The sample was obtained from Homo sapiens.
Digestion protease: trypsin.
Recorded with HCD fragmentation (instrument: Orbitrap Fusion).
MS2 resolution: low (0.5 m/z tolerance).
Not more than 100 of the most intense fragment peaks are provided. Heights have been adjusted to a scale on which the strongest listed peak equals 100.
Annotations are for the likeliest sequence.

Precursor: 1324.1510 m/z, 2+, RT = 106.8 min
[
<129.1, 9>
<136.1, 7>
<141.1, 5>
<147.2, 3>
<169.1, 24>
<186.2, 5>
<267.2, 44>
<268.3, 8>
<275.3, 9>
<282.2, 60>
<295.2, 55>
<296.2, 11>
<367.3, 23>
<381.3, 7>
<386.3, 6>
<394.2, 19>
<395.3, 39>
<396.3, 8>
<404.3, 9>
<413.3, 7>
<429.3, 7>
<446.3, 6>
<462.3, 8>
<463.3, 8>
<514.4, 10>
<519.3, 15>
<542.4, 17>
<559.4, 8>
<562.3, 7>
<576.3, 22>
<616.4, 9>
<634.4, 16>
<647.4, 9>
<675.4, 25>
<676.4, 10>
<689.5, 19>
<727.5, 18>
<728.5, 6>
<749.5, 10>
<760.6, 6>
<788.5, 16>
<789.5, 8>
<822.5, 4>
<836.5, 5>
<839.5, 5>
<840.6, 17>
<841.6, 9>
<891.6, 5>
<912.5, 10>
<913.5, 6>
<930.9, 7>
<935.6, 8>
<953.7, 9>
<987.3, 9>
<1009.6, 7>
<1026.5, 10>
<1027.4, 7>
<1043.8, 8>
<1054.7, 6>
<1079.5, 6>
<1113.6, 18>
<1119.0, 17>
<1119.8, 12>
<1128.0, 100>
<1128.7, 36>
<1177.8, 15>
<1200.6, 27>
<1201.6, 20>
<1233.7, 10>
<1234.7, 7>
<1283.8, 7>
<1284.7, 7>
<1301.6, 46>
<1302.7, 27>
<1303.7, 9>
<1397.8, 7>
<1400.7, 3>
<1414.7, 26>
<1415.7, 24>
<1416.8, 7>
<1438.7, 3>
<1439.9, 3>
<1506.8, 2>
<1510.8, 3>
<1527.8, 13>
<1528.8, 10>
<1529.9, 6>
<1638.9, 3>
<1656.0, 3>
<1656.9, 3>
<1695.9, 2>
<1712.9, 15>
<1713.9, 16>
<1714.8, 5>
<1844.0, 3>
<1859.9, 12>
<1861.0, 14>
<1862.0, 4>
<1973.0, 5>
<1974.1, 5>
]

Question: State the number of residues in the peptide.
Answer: 23 amino acid residues.

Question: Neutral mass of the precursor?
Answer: Neutral mass: 2646.287 Da; formula: (m/z − 1.00728) × 2.

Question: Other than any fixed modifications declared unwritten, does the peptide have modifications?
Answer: No, none.

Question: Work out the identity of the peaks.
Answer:
| m/z | ion |
|---|---|
| 129.1 | y1-H2O |
| 136.1 | imm. Y |
| 147.2 | y1 |
| 267.2 | a2 |
| 275.3 | y2 |
| 295.2 | b2 |
| 386.3 | y3-H2O |
| 394.2 | b3 |
| 404.3 | y3 |
| 519.3 | y4 |
| 562.3 | b5 |
| 616.4 | y5-H2O |
| 634.4 | y5 |
| 647.4 | a6 |
| 675.4 | b6 |
| 676.4 | b6+i |
| 749.5 | y6 |
| 760.6 | a7 |
| 788.5 | b7 |
| 789.5 | b7+i |
| 912.5 | y7 |
| 913.5 | y7+i |
| 935.6 | b8 |
| 987.3 | y17²⁺ |
| 1009.6 | y8-NH3 |
| 1026.5 | y8 |
| 1027.4 | y8+i |
| 1043.8 | y18²⁺ |
| 1113.6 | y9 |
| 1128.0 | y20²⁺ |
| 1200.6 | y10 |
| 1201.6 | y10+i |
| 1233.7 | b11 |
| 1234.7 | b11+i |
| 1283.8 | y11-H2O |
| 1284.7 | y11-NH3 |
| 1301.6 | y11 |
| 1302.7 | y11+i |
| 1397.8 | y12-NH3 |
| 1414.7 | y12 |
| 1415.7 | y12+i |
| 1510.8 | y13-NH3 |
| 1527.8 | y13 |
| 1528.8 | y13+i |
| 1638.9 | y14-NH3 |
| 1656.0 | y14 |
| 1695.9 | y15-NH3 |
| 1712.9 | y15 |
| 1713.9 | y15+i |
| 1859.9 | y16 |
| 1861.0 | y16+i |
| 1973.0 | y17 |
| 1974.1 | y17+i |

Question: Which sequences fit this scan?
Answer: MYVPALIFGQLLTSSNYDDDEKK
Confidence in the match: near certain

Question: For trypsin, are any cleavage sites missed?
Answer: Yes: after K22 (1 in all).

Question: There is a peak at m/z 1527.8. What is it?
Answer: m/z: 1527.8 | Ion: y13 | Description: the last 13 residues (LLTSSNYDDDEKK), charge 1+

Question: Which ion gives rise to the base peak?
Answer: m/z 1128.0 is due to y20²⁺, that is, the last 20 residues (PALIFGQLLTSSNYDDDEKK), charge 2+.

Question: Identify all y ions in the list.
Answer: y1, y2, y3, y4, y5, y6, y7, y8, y9, y10, y11, y12, y13, y14, y15, y16, y17, y18 and y20.